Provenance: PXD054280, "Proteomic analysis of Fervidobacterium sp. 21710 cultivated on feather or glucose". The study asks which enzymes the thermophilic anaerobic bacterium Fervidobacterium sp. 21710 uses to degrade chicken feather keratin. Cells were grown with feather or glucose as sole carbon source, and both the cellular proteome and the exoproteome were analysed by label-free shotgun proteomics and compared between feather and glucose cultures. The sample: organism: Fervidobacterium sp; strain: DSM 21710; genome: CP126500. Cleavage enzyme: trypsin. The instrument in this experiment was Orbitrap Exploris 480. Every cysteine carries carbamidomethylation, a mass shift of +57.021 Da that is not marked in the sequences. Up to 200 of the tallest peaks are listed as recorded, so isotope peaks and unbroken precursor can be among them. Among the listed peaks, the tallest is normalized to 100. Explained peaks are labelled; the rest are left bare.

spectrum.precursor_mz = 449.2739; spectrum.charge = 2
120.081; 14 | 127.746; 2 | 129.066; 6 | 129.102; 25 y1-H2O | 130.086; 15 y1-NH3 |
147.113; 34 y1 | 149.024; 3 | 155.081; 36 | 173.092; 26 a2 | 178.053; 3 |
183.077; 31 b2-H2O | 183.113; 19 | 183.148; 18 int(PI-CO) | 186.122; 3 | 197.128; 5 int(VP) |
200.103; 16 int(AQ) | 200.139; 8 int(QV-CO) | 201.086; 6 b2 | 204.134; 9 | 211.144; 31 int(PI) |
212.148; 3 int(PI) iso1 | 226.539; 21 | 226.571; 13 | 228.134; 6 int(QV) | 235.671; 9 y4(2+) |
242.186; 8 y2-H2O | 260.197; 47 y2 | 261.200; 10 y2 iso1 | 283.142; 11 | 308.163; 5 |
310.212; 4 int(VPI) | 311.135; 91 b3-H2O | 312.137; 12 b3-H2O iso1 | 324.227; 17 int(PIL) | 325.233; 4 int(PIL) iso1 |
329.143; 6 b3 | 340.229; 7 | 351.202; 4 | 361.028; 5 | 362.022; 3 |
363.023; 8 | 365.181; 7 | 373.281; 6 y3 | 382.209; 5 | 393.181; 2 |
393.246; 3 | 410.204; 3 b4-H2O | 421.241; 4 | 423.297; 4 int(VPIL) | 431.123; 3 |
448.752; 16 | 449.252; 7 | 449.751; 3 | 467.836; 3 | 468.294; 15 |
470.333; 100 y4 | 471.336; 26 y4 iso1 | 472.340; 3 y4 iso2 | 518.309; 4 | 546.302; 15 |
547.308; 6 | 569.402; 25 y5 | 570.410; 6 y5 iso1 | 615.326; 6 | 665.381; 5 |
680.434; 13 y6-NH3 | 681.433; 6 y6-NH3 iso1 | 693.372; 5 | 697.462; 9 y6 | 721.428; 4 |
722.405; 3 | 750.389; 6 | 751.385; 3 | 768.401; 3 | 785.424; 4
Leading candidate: EAQVPILK
Match probability: 99%
Modifications: none; Theoretical neutral mass: 896.5331 Da; Bond coverage: 6 of 7; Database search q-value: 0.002; Neutral mass: 896.533 Da; Cleavage: one end was not made by the enzyme; Order not shown by the fragments: E1-A2